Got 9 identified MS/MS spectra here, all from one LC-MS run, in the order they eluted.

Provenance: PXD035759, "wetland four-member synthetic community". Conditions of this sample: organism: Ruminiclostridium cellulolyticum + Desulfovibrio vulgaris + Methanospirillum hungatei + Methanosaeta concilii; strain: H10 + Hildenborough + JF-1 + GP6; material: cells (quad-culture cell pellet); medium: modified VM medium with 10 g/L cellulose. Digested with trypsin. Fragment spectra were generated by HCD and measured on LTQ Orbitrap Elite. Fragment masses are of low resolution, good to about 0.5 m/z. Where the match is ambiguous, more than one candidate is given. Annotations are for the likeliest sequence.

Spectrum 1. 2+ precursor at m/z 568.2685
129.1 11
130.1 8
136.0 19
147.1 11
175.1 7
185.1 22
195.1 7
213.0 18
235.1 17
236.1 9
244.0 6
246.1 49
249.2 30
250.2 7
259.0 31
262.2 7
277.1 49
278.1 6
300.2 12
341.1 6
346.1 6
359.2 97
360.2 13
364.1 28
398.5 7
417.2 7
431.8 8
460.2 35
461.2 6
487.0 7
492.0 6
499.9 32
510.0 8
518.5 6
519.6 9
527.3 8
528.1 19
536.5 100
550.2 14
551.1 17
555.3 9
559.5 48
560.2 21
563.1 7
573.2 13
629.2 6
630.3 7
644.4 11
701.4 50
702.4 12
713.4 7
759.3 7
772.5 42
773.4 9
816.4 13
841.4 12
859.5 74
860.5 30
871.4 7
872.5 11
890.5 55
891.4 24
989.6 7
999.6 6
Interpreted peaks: y(1) (147.1), y(2) (262.2), y(3) (359.2), y(4) (460.2), y(5) (573.2), y(6) (644.4), y(7) (701.4), y(8) (772.5), y(9) (859.5), b(2) (277.1), b(3) (364.1), b(6) (563.1), b(10) (989.6), y(1)-H2O (129.1), y(3)-H2O (341.1), y(5)-H2O (555.3), y(9)-H2O (841.4), b(2)-H2O (259.0), b(3)-H2O (346.1), b(4)-H2O (417.2), b(8)-H2O (759.3), a(2) (249.2), p-H2O 2+ (559.5), y(3) isotope (360.2), y(4) isotope (461.2), y(7) isotope (702.4), y(8) isotope (773.4), y(9) isotope (860.5)
Best match: M(ox)ESAGALTPDK (high, 99%)
Intensity explained: 53%
Organism: Ruminiclostridium cellulolyticum
Precursor neutral mass: 1134.522 Da
Stretches of unproven order: M1-E2

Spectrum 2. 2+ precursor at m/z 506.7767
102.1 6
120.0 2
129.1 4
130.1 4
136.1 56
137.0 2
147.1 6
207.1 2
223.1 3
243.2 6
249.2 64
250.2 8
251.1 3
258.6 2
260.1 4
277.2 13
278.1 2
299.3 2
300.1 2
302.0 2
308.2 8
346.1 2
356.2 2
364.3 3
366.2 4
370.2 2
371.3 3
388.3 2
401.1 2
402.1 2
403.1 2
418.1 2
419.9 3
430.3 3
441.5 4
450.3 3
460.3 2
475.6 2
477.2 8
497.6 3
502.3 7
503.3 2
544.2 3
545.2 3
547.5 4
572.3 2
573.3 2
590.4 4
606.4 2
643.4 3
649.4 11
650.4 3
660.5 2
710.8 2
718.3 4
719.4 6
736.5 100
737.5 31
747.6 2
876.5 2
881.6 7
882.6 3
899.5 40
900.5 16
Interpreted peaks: y(1) (147.1), y(3) (388.3), y(4) (502.3), y(5) (649.4), y(6) (736.5), y(7) (899.5), b(2) (277.2), b(3) (364.3), y(1)-H2O (129.1), y(2)-NH3 (243.2), y(3)-NH3 (371.3), y(6)-H2O (718.3), y(6)-NH3 (719.4), y(7)-H2O (881.6), b(3)-H2O (346.1), a(2) (249.2), imm F (120.0), imm Y (136.1), y(4) isotope (503.3), y(5) isotope (650.4), y(6) isotope (737.5), y(7)-H2O isotope (882.6), y(7) isotope (900.5)
Best match: IYSFNQLK (high, 99%)
Intensity explained: 75%
Organism: Ruminiclostridium cellulolyticum
Precursor neutral mass: 1011.539 Da
Stretches of unproven order: Q6-L7

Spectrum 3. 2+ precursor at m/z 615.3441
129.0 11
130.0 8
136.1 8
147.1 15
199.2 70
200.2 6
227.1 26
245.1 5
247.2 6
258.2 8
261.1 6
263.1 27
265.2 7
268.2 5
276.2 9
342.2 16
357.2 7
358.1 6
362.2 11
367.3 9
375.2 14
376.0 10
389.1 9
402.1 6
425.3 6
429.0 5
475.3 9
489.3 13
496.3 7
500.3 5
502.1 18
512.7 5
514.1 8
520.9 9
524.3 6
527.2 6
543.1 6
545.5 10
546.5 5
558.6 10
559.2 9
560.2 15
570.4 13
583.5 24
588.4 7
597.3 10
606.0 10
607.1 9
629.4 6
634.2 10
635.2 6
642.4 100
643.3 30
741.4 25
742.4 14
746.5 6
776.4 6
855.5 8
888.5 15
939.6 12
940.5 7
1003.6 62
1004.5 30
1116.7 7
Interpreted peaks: y(1) (147.1), y(2) (276.2), y(3) (375.2), y(5) (545.5), y(6) (642.4), y(7) (741.4), y(8) (888.5), y(9) (1003.6), y(10) (1116.7), b(2) (227.1), b(3) (342.2), b(4) (489.3), b(5) (588.4), b(8) (855.5), y(1)-H2O (129.0), y(2)-H2O (258.2), y(3)-H2O (357.2), y(5)-H2O (527.2), a(2) (199.2), y(6) isotope (643.3), y(9) isotope (1004.5)
Best match: LLDM(ox)VPGIVEK (high, 99%)
Intensity explained: 56%
Organism: Ruminiclostridium cellulolyticum
Precursor neutral mass: 1228.674 Da
Stretches of unproven order: G7-I8

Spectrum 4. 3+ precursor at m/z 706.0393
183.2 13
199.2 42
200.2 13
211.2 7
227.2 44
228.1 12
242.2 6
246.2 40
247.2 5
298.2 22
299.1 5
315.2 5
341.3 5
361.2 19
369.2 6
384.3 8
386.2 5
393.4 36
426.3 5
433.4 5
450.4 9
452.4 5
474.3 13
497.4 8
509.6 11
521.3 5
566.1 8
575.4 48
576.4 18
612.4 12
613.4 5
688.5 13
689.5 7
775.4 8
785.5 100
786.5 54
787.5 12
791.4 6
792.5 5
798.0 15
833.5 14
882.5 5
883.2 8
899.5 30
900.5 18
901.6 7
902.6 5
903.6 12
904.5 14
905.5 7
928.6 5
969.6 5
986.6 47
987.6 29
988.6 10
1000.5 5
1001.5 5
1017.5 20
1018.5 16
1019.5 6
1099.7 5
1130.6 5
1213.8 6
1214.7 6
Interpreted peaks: y(2) (246.2), y(3) (361.2), y(4) (474.3), y(5) (575.4), y(6) (688.5), y(7) (785.5), y(7) 2+ (393.4), y(8) (899.5), y(8) 2+ (450.4), y(9) (986.6), y(10) (1099.7), y(11) (1213.8), b(2) (227.2), b(3) (298.2), b(4) (369.2), b(5) (426.3), b(6) (497.4), b(7) (612.4), b(8) (775.4), b(9) (903.6), b(10) (1017.5), b(10) 2+ (509.6), b(11) (1130.6), b(11) 2+ (566.1), y(8)-NH3 (882.5), y(9)-NH3 (969.6), b(10)-NH3 (1000.5), a(2) (199.2), a(4) (341.3), y(5) isotope (576.4), b(7) isotope (613.4), y(6) isotope (689.5), y(7) isotope (786.5), y(8) isotope (900.5), y(9) isotope (987.6), b(10) isotope (1018.5), y(11) isotope (1214.7)
Best match: ILAAGADYQNLSNPITIDAR (high, 99%)
Intensity explained: 78%
Organism: Ruminiclostridium cellulolyticum
Precursor neutral mass: 2115.096 Da
Stretches of unproven order: A19-R20

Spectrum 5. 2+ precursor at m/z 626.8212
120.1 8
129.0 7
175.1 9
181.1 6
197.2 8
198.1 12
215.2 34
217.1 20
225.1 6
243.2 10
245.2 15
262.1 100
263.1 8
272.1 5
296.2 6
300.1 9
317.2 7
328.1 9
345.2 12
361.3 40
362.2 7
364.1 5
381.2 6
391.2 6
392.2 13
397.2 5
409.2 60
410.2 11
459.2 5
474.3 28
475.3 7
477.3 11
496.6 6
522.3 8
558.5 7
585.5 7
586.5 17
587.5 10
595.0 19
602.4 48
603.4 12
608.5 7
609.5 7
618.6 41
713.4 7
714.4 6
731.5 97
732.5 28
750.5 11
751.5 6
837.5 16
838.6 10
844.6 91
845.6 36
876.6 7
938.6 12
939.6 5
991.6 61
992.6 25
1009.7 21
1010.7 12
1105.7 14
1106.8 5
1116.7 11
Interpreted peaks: y(1) (175.1), y(3) (361.3), y(4) (474.3), y(5) (602.4), y(6) (731.5), y(7) (844.6), y(8) (991.6), y(9) (1105.7), b(3) (409.2), b(4) (522.3), y(5)-NH3 (585.5), y(6)-H2O (713.4), b(3)-H2O (391.2), b(3)-NH3 (392.2), a(3) (381.2), b(2)-NH3 or y(2)-NH3 (245.2), b(2) or y(2) (262.1), y(3) isotope (362.2), b(3) isotope (410.2), y(4) isotope (475.3), y(5) isotope (603.4), y(6) isotope (732.5), y(7) isotope (845.6), y(8) isotope (992.6), y(9) isotope (1106.8)
Best match: M(ox)NFLEQIVSR (high, 99%)
Intensity explained: 64%
Organism: Ruminiclostridium cellulolyticum
Precursor neutral mass: 1251.628 Da
Stretches of unproven order: V8-S9

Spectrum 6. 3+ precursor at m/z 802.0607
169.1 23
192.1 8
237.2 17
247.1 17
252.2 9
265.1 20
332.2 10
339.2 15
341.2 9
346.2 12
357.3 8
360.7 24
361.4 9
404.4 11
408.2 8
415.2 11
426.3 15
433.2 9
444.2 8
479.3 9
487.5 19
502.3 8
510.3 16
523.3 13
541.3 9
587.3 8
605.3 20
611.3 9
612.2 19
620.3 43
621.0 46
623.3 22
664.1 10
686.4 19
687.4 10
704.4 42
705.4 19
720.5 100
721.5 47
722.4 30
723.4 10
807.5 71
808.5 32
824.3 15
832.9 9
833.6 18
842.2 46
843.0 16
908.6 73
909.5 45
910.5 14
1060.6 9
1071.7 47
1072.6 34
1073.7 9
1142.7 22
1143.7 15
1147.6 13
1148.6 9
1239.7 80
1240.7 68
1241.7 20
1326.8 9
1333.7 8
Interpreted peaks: y(4) (510.3), y(6) (720.5), y(7) (807.5), y(7) 2+ (404.4), y(8) (908.6), y(9) (1071.7), y(10) (1142.7), y(11) (1239.7), y(11) 2+ (620.3), y(12) (1326.8), y(12) 2+ (664.1), y(16) 2+ (842.2), b(2) (265.1), b(4) (479.3), b(6) (623.3), b(14) (1333.7), y(11)-H2O 2+ (611.3), b(2)-H2O (247.1), b(3)-H2O (346.2), b(7)-H2O (704.4), b(11)-H2O (1060.6), b(12)-H2O (1147.6), a(2) (237.2), b(7)-H2O isotope (705.4), y(6) isotope (721.5), y(7) isotope (808.5), y(8) isotope (909.5), y(9) isotope (1072.6), y(10) isotope (1143.7), b(12)-H2O isotope (1148.6), y(11) isotope (1240.7)
Best match: YTVDGSVPTASSPAYTSPLSFTR (high, 99%)
Intensity explained: 67%
Organism: Ruminiclostridium cellulolyticum
Precursor neutral mass: 2403.160 Da
Stretches of unproven order: Y1-T2, V3-D4, G5-S6, P8-S11, P18-L19, S20-R23

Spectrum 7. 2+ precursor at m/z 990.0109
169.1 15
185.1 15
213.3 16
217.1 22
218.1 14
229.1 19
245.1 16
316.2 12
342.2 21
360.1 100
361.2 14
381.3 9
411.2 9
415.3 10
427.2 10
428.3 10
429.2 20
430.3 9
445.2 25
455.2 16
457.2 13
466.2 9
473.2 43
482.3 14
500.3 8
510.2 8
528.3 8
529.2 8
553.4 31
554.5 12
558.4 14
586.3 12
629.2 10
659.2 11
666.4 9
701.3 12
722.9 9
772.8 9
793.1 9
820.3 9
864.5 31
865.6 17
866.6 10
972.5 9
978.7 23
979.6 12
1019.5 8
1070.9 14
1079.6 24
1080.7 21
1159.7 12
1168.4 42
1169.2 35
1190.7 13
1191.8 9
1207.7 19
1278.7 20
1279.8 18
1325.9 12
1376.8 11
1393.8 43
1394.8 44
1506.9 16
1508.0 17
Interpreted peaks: y(3) (381.3), y(4) (482.3), y(5) (553.4), y(6) (666.4), y(8) (864.5), y(9) (978.7), y(10) (1079.6), y(11) (1207.7), y(12) (1278.7), y(13) (1393.8), y(14) (1506.9), b(2) (245.1), b(3) (360.1), b(4) (473.2), b(5) (586.3), b(6) (701.3), y(11)-NH3 (1190.7), b(3)-H2O (342.2), b(4)-H2O (455.2), a(2) (217.1), a(4) (445.2), a(5) (558.4), b(3) isotope (361.2), y(5) isotope (554.5), y(8) isotope (865.6), y(9) isotope (979.6), y(10) isotope (1080.7), y(11)-NH3 isotope (1191.8), y(12) isotope (1279.8), y(13) isotope (1394.8), y(14) isotope (1508.0)
Best match: IMDLIDAQTNPTIATYAK (high, 99%)
Intensity explained: 62%
Organism: Ruminiclostridium cellulolyticum
Precursor neutral mass: 1978.007 Da
Stretches of unproven order: I1-M2, P11-T12, Y16-K18

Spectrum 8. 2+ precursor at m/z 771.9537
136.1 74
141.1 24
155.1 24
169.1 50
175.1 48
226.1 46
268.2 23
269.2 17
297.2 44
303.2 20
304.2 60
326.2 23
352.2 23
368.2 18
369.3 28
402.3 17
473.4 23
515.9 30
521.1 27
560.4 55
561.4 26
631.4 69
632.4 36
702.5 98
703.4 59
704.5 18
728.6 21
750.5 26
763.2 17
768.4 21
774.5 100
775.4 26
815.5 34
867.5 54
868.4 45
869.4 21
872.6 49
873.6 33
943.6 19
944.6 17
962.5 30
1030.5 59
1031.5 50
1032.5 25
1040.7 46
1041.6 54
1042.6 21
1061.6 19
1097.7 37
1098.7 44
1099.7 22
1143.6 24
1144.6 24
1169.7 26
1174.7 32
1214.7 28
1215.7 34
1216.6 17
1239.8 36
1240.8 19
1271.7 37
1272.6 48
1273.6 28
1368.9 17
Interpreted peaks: y(1) (175.1), y(2) (304.2), y(7) (815.5), y(8) (962.5), y(9) (1061.6), y(10) (1174.7), b(3) (369.3), b(6) (728.6), b(11) (1239.8), b(12) (1368.9), b(3)-NH3 (352.2), p-H2O 2+ (763.2), b(11) isotope (1240.8)
Best match: VLRLVFPALTEER (fairly high, 90%)
Intensity explained: 17%
Organism: Ruminiclostridium cellulolyticum
Precursor neutral mass: 1541.893 Da
Stretches of unproven order: V1-R3, P7-E11

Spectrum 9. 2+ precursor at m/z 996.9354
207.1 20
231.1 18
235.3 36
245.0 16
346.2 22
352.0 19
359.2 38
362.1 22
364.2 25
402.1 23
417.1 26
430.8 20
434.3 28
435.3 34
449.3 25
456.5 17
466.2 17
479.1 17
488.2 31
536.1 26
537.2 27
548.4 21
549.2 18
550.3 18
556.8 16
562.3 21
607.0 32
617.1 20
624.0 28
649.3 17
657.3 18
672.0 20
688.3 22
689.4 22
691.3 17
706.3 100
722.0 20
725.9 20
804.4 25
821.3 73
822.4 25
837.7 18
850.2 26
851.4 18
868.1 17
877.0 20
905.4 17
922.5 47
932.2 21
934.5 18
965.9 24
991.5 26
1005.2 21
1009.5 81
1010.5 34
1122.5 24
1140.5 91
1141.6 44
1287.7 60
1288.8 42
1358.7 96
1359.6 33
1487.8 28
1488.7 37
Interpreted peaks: y(3) (434.3), y(4) (548.4), y(5) (649.3), y(7) (821.3), y(8) (922.5), y(9) (1009.5), y(10) (1140.5), y(11) (1287.7), y(12) (1358.7), y(13) (1487.8), b(4) (359.2), y(2)-NH3 (231.1), y(6)-NH3 (689.4), y(7)-NH3 (804.4), y(8)-NH3 (905.4), y(9)-H2O (991.5), b(5)-H2O (488.2), b(7) or y(6) (706.3), y(7) isotope (822.4), y(9) isotope (1010.5), y(10) isotope (1141.6), y(11) isotope (1288.8), y(12) isotope (1359.6)
Best match: VGDSFEAFMSTDGTNWTK (high, 99%)
Intensity explained: 52%
Organism: Ruminiclostridium cellulolyticum
Precursor neutral mass: 1991.856 Da
Stretches of unproven order: V1-S4, D12-G13, W16-K18